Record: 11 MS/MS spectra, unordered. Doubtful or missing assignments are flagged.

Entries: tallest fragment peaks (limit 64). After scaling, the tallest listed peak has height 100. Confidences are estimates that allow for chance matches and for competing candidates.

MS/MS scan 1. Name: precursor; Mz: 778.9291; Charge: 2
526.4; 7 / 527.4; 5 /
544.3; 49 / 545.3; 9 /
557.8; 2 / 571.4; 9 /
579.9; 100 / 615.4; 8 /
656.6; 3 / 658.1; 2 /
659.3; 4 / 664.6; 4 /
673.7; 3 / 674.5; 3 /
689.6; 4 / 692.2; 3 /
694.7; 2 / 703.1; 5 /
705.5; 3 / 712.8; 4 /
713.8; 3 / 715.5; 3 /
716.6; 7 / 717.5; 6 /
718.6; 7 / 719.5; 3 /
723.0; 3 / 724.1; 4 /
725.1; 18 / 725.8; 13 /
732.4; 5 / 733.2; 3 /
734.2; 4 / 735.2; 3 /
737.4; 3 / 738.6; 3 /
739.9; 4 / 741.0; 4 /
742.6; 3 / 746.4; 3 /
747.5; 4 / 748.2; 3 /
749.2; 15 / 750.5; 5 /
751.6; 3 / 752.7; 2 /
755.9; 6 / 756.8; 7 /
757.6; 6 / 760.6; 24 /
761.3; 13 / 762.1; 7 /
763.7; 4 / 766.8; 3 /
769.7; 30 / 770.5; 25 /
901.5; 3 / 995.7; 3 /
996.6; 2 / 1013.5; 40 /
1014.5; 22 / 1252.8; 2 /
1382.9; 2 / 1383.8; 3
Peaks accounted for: 544.3 y4, 659.3 y5, 901.5 y7, 579.9 y9++, 1013.5 b9, 1382.9 b12, 526.4 y4-H2O, 995.7 b9-H2O, 769.7 precursor-H2O++, 545.3 y4 isotope, 1014.5 b9 isotope
Top hit: LGIDTRKNDQQIR (confidence 99%)
Chemical formula: C64H113N23O22; Monoisotopic mass: 1555.8431 Da; Error: +0.4 ppm; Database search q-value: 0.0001; Taxon: Staphylococcus aureus; Residues whose order the peaks leave open: L1-D4, T5-R6, K7-N8, Q10-I12

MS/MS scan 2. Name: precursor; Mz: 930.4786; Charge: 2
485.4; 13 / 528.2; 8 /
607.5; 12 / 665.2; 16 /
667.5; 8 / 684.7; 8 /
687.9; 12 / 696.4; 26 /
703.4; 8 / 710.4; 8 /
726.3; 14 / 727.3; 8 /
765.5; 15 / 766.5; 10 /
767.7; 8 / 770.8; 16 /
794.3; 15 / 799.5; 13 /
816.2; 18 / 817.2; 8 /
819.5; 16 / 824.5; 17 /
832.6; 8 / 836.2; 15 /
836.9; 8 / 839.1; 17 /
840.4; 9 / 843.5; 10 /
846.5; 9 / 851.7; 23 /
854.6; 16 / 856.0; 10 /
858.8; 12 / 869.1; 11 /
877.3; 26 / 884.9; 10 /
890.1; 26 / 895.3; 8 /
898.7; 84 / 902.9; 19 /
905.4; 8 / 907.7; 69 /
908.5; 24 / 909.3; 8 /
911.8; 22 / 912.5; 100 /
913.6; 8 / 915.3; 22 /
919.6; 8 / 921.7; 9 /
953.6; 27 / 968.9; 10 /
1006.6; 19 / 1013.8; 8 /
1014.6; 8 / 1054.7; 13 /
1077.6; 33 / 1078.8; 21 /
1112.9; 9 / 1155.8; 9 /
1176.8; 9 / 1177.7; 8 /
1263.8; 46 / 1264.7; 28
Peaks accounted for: 907.7 y9, 1006.6 y10, 1077.6 y11, 1176.8 y12, 1263.8 y13, 851.7 y16++, 684.7 b6, 854.6 b8, 953.6 b9, 1054.7 b10, 528.2 b10++, 1155.8 b11, 667.5 b6-NH3, 765.5 b7-H2O, 921.7 precursor-H2O++, 908.5 y9 isotope, 1078.8 y11 isotope, 1177.7 y12 isotope, 1264.7 y13 isotope
Top hit: GTYFKSVAVTTTM(ox)GPGVK (confidence 98%)
Chemical formula: C83H134N20O26S; Monoisotopic mass: 1858.9499 Da; Error: -3.9 ppm; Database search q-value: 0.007; Taxon: Staphylococcus aureus; Residues whose order the peaks leave open: G1-T2, Y3-K5, T12-K18

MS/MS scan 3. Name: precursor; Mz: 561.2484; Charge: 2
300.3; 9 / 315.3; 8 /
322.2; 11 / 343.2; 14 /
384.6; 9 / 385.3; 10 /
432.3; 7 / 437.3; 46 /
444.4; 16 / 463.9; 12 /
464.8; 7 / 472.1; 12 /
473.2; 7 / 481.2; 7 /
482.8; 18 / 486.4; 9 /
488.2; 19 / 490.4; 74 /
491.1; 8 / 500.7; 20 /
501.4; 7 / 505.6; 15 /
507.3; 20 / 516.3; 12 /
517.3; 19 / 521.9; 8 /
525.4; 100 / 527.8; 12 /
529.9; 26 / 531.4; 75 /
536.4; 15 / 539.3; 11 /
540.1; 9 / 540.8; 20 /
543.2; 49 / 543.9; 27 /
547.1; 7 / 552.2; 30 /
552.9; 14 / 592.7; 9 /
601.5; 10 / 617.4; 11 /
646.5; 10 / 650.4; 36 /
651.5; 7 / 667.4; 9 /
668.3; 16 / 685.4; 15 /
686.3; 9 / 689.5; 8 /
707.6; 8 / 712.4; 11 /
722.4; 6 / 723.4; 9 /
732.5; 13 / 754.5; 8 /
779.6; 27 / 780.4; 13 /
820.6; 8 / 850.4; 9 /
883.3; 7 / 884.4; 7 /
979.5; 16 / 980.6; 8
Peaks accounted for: 322.2 y2, 437.3 y3, 536.4 y4, 650.4 y5, 850.4 y7, 979.5 y8, 490.4 y8++, 343.2 b4, 685.4 b7, 667.4 b7-H2O, 315.3 a4, 552.2 precursor-H2O++, 651.5 y5 isotope, 980.6 y8 isotope
Top hit: AAEAENVDM(ox)R (confidence 99%)
Chemical formula: C43H72N14O19S; Monoisotopic mass: 1120.4819 Da; Error: +0.3 ppm; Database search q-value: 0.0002; Taxon: Staphylococcus aureus; Residues whose order the peaks leave open: M9-R10

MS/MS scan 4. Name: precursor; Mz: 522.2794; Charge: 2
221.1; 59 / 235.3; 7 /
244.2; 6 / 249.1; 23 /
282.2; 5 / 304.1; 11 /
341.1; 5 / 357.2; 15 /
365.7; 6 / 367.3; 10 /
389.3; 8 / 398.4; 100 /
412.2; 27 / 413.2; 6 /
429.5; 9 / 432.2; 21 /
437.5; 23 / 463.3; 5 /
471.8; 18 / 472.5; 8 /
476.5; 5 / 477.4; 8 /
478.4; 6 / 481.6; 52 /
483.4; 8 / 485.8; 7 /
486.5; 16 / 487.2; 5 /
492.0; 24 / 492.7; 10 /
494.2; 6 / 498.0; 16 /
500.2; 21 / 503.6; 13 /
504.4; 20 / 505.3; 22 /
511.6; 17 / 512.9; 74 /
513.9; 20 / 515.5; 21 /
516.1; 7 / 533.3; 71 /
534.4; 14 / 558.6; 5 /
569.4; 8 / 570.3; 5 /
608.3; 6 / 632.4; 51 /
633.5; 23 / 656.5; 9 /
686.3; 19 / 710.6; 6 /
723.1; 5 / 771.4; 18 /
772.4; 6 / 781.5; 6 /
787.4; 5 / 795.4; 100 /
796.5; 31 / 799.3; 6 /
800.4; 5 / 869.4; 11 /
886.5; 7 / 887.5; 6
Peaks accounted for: 304.1 y2, 432.2 y3, 533.3 y4, 632.4 y5, 795.4 y6, 398.4 y6++, 471.8 y7++, 249.1 b2, 412.2 b3, 869.4 b7, 221.1 a2, 512.9 precursor-H2O++, 413.2 b3 isotope, 534.4 y4 isotope, 633.5 y5 isotope, 796.5 y6 isotope
Top hit: TFYVTKER (confidence 99%)
Chemical formula: C48H74N12O14; Monoisotopic mass: 1042.5447 Da; Error: -0.5 ppm; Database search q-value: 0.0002; Residues whose order the peaks leave open: none

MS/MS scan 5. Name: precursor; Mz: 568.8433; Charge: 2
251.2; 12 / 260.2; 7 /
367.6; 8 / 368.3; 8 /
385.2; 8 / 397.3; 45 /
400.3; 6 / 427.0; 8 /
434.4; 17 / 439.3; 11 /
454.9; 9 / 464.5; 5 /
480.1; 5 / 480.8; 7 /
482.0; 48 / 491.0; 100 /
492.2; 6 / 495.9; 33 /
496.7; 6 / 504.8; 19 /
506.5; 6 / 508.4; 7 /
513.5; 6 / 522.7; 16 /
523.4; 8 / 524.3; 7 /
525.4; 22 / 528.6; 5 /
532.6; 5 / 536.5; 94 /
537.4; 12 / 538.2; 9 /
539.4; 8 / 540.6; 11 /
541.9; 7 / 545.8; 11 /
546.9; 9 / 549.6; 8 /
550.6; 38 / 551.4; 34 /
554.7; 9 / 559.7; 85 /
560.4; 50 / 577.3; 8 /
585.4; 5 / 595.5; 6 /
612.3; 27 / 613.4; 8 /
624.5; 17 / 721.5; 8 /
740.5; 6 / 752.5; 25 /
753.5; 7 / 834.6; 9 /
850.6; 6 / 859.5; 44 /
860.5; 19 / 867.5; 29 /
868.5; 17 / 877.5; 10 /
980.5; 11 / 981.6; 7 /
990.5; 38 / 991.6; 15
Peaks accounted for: 260.2 y2, 397.3 y3, 525.4 y4, 624.5 y5, 752.5 y6, 867.5 y7, 434.4 y7++, 980.5 y8, 491.0 y8++, 385.2 b4, 612.3 b6, 740.5 b7, 877.5 b8, 439.3 b8++, 990.5 b9, 495.9 b9++, 508.4 y4-NH3, 859.5 b8-H2O, 559.7 precursor-H2O++, 613.4 b6 isotope, 753.5 y6 isotope, 868.5 y7 isotope, 981.6 y8 isotope, 991.6 b9 isotope
Top hit: GVIDQVKHIK (confidence 99%)
Chemical formula: C51H89N15O14; Monoisotopic mass: 1135.6713 Da; Error: +0.6 ppm; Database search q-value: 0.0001; Taxon: Staphylococcus aureus; Residues whose order the peaks leave open: G1-V2

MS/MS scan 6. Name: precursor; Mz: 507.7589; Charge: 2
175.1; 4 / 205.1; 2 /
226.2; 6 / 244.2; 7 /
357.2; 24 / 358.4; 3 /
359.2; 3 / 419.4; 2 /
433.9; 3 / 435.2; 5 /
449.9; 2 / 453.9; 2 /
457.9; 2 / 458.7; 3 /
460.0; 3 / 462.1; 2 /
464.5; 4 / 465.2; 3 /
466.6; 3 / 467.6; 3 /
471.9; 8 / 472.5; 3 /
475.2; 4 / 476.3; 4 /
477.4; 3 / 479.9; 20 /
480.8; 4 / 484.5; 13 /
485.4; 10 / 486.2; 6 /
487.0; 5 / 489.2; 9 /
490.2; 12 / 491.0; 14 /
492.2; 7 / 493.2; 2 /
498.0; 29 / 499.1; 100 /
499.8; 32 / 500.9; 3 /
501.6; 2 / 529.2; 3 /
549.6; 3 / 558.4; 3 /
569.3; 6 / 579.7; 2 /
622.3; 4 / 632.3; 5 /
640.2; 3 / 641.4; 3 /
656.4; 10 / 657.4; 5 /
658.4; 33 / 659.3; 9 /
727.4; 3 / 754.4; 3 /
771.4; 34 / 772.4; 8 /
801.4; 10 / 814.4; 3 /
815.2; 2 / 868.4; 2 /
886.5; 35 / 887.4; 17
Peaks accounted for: 244.2 y2, 886.5 y7, 771.4 b6, 357.2 y3-H2O, 476.3 b4-NH3, 622.3 b5-H2O, 499.1 precursor-H2O++, 887.4 y7 isotope
Top hit: KNSYFMPK (confidence 80%); EINGEDPIK (confidence 15%)

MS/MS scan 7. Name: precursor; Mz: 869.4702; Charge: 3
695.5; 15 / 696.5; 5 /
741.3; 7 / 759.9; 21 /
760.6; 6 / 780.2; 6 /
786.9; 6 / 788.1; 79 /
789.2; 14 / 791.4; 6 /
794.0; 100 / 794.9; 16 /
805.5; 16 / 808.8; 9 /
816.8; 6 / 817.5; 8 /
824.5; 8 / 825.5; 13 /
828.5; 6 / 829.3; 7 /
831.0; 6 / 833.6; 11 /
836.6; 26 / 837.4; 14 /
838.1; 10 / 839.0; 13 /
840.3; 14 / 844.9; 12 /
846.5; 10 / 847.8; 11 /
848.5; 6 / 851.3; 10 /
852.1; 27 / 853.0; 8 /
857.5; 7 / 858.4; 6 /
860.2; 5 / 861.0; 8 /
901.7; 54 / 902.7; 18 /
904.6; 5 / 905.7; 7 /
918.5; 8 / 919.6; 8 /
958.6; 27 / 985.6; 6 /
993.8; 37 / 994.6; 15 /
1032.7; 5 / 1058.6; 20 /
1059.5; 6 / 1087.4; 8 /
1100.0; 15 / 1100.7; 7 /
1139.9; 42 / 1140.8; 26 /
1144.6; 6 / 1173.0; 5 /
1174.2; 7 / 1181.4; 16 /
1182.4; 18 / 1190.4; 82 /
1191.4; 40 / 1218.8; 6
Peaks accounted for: 918.5 y8, 788.1 y14++, 852.1 y15++, 901.7 y16++, 993.8 y18++, 1139.9 y20++, 1190.4 y21++, 794.0 y21+++, 805.5 b7, 904.6 b8, 1032.7 b9, 1218.8 b11, 844.9 b15++, 1100.0 b20++, 1144.6 y10-NH3
Top hit: VKTYEAIVKGENISRPSVPESFR (confidence 90%)
Chemical formula: C116H188N32O36; Monoisotopic mass: 2605.3864 Da; Error: +0.9 ppm; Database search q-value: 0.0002; Taxon: Staphylococcus aureus; Residues whose order the peaks leave open: V1-K2, Y4-E5, A6-I7, G10-E11, N12-R15, P16-E20, S21-R23

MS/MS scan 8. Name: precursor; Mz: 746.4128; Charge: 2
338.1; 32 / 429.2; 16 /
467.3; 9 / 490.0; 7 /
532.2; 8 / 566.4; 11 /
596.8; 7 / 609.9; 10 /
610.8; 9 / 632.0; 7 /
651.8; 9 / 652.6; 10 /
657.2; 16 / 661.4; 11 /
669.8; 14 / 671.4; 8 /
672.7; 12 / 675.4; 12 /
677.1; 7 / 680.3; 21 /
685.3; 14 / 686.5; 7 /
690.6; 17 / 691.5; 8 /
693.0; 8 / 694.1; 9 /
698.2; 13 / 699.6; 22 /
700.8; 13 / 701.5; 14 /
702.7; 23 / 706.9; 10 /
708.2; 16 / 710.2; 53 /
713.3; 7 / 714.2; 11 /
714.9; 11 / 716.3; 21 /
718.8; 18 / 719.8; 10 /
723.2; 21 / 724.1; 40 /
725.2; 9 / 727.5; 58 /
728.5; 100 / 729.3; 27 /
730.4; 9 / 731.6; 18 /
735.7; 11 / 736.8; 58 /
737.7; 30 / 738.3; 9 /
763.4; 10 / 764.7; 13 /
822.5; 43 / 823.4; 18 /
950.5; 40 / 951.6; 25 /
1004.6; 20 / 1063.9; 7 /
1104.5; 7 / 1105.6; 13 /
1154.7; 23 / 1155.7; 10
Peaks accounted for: 338.1 y2, 566.4 y4, 822.5 y7, 950.5 y8, 532.2 y9++, 596.8 y10++, 661.4 y11++, 429.2 b4, 1154.7 b11, 823.4 y7 isotope, 951.6 y8 isotope, 1155.7 b11 isotope
Top hit: AVEEIKAGKVEYR (confidence 99%)
Chemical formula: C66H110N18O21; Monoisotopic mass: 1490.8093 Da; Error: +1.2 ppm; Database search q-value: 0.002; Taxon: Staphylococcus aureus; Residues whose order the peaks leave open: A1-V2, A7-K9, V10-E11, Y12-R13

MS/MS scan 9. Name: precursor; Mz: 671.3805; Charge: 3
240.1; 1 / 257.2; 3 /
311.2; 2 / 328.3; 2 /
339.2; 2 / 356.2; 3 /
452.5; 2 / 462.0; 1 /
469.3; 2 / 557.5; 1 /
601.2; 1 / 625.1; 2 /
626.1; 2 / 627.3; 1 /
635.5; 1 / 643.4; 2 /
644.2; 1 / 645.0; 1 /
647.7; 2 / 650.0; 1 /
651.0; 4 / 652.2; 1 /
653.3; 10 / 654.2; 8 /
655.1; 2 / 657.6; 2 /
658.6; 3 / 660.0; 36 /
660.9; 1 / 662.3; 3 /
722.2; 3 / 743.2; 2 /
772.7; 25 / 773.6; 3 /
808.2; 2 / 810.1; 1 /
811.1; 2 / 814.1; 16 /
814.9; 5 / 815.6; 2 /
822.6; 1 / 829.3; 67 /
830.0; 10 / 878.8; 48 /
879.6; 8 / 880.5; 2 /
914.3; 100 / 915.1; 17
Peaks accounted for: 657.6 y12++, 722.2 y13++, 772.7 y14++, 829.3 y15++, 878.8 y16++, 914.3 y17++, 257.2 b3, 356.2 b4, 469.3 b5
Top hit: GQAVITEIEGVVEDIKLAK (confidence 90%)
Chemical formula: C89H154N22O30; Monoisotopic mass: 2011.1201 Da; Error: -0.2 ppm; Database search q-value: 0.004; Residues whose order the peaks leave open: G1-Q2, I8-K19

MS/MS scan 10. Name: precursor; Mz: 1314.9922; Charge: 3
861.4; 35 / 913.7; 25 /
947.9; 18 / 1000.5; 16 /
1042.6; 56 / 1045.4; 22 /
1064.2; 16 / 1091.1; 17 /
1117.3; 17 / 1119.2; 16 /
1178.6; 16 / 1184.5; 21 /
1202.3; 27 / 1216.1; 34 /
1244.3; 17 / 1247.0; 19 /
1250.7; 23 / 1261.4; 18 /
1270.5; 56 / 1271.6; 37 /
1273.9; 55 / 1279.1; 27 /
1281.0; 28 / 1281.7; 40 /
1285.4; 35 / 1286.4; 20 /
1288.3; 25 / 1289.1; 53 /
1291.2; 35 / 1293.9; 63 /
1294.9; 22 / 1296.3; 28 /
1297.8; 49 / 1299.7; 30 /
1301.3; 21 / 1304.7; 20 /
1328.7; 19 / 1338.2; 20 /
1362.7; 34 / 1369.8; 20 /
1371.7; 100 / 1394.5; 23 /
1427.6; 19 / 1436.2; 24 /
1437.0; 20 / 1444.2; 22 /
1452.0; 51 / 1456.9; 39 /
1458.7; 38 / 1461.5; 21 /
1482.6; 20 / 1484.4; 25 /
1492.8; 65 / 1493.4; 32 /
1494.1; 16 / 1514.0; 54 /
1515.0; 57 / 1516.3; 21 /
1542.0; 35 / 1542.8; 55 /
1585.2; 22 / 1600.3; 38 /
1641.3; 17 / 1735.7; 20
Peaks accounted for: 913.7 y8, 1042.6 y9, 1369.8 y12, 1456.9 y13, 1514.0 y14, 1270.5 y23++, 1542.0 y28++, 861.4 b7, 1244.3 b22++
Top hit: KIDEIM(ox)DVLESNANSEVFELHGSVIDEPVEIQSIK (confidence 90%)
Chemical formula: C171H276N42O62S; Monoisotopic mass: 3941.9456 Da; Error: +2.3 ppm; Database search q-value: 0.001; Taxon: Staphylococcus aureus; Residues whose order the peaks leave open: K1-D7, V8-N12, A13-H21, V24-D26, P28-K35

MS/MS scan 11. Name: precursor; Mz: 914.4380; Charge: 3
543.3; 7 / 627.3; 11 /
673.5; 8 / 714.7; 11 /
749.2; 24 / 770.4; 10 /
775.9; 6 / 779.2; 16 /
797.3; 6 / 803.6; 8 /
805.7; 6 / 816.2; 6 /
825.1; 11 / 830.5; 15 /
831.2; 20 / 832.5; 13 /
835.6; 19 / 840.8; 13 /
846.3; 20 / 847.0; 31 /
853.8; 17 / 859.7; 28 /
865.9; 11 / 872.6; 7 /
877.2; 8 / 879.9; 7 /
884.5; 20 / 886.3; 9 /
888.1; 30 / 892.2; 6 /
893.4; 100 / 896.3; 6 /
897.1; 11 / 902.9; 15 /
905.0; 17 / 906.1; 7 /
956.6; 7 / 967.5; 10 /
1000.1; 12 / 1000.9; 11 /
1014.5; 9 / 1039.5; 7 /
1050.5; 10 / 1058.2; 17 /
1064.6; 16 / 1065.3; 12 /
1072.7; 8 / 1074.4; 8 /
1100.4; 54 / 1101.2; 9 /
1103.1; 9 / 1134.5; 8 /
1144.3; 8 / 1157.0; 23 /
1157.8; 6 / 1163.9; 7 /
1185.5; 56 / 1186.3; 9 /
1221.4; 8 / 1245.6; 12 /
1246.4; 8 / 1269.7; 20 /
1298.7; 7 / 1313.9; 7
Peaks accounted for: 627.3 y5, 1072.7 y9, 888.1 y15++, 956.6 y16++, 1000.1 y17++, 1100.4 y19++, 1157.0 y20++, 543.3 b6, 967.5 b10, 779.2 b15++, 835.6 b16++, 886.3 b17++, 1014.5 b19++, 1058.2 b20++, 1163.9 b22++, 1064.6 b11 or y18++, 1185.5 y10 or y21++
Top hit: M(ox)GPAGLAESHPHNIQITKESPNYSF (confidence 99%)
Chemical formula: C120H181N33O39S; Monoisotopic mass: 2740.2915 Da; Error: +0.2 ppm; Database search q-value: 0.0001; Taxon: Staphylococcus aureus; Residues whose order the peaks leave open: M1-G5, A7-E8, P11-Q15, K18-E19, P21-N22, Y23-F25

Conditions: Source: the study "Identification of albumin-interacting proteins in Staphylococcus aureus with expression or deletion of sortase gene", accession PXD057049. The sample originates from Staphylococcus aureus. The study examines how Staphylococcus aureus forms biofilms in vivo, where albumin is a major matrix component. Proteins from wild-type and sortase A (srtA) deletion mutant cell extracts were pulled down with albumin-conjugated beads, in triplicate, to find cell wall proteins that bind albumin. Sample details: genotype: wild type; treatment: albumin bait; extract: albumin pull-down. The digesting enzyme was trypsin. MS2 spectra: CID, acquired on LTQ Orbitrap Elite. Fragments were measured at unit resolution, so match them within 0.5 m/z.